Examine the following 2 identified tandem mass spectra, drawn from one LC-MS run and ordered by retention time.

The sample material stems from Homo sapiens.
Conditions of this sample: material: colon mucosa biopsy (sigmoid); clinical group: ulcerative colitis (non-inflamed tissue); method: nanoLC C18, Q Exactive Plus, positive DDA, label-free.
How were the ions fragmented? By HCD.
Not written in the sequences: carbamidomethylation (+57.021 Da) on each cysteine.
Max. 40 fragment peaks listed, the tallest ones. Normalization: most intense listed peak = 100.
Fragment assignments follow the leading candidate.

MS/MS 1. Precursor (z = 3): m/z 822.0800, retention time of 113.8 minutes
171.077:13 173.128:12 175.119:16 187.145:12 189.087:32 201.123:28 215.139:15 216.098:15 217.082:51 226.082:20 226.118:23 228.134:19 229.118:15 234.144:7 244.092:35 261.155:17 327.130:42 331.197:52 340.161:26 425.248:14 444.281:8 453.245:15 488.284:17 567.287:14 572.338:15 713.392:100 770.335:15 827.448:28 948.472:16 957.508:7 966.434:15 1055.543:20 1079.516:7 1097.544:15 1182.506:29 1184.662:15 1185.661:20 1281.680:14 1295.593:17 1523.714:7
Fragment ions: y6 at 713.392, b2 at 217.082, a2 at 189.087, b11 at 1182.506, y7 at 827.448, NPQ internal at 340.161, y9 at 1055.543, b12 at 1295.593, y2 at 261.155, y4 at 488.284, LNPQ internal at 453.245, b7 at 770.335, PQNIN internal at 567.287, b14 at 1523.714
Candidate: SEISESHPNSNLLDLNPQNINK with an M+1 precursor, fairly confident, 90%
Matched intensity: 45% | Bonds covered: 10 of 21 | Protein's organism: Homo sapiens

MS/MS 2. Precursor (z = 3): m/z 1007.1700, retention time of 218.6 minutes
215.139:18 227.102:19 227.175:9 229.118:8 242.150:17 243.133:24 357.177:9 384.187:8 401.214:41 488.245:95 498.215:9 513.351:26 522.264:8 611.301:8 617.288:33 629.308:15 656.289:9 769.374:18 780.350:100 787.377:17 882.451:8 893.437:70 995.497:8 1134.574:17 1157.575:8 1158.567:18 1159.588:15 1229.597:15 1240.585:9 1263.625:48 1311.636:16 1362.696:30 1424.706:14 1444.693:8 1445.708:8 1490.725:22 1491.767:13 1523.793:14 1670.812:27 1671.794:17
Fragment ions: y6 at 780.350, y4 at 488.245, y7 at 893.437, y10 at 1263.625, y3 at 401.214, y5 at 617.288, y11 at 1362.696, y12 at 1490.725, PE internal at 227.102, b8-H2O at 769.374, QL internal at 242.150, b8 at 787.377, y9 at 1134.574, b6 at 629.308, QVE internal at 357.177, b2 at 227.175, y3-NH3 at 384.187, b9-H2O at 882.451, y26-NH3++ at 1444.693, b6-H2O at 611.301, LD internal at 229.118
Candidate: ILDDATSALDANSQLQVEQLLYESPER with an M+1 precursor, fairly confident, 90%
Matched intensity: 68% | Bonds covered: 12 of 26 | Protein's organism: Homo sapiens